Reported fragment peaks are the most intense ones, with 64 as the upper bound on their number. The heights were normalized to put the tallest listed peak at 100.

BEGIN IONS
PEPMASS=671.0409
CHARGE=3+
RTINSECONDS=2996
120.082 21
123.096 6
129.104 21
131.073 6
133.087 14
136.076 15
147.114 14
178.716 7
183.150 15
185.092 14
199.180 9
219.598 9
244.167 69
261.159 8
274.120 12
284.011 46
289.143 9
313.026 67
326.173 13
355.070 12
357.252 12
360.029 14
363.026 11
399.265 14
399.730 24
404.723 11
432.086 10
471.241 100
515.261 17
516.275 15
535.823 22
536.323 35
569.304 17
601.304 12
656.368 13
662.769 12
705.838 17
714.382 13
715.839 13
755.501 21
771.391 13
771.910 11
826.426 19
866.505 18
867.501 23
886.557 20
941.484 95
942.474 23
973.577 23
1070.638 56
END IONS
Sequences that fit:
#1 RDKDTPLDPSMATLILPK - very high
Modifications: none
Elemental formula: C88H151N23O28S
Calculated monoisotopic mass: 2010.0820 Da
Explained intensity: 52%
Source protein: Cytosolic carboxypeptidase 2 (AGBL2, Q5U5Z8)
Position in protein: 822-839
Organism: Homo sapiens
Measured neutral mass: 2010.101 Da
Residues the ladder does not order: R1-D4, T5-D8, A12-L14
Matched peaks:
  471.241 b8²⁺
  941.484 b8
  244.167 y2
  1070.638 y10
  973.577 y9
  535.823 y10²⁺
  129.104 y1-H2O
  755.501 y7
  886.557 y8
  705.838 b13-H2O²⁺
  515.261 b4
  399.265 internal ATLI
  147.114 y1
  185.092 internal PS
  771.391 b14²⁺
  326.173 internal PLD
  601.304 internal PSMATL
  357.252 y3
  404.723 b7-H2O²⁺

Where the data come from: The sample originates from Homo sapiens. The sample was digested using trypsin. Peptide fragmentation: HCD.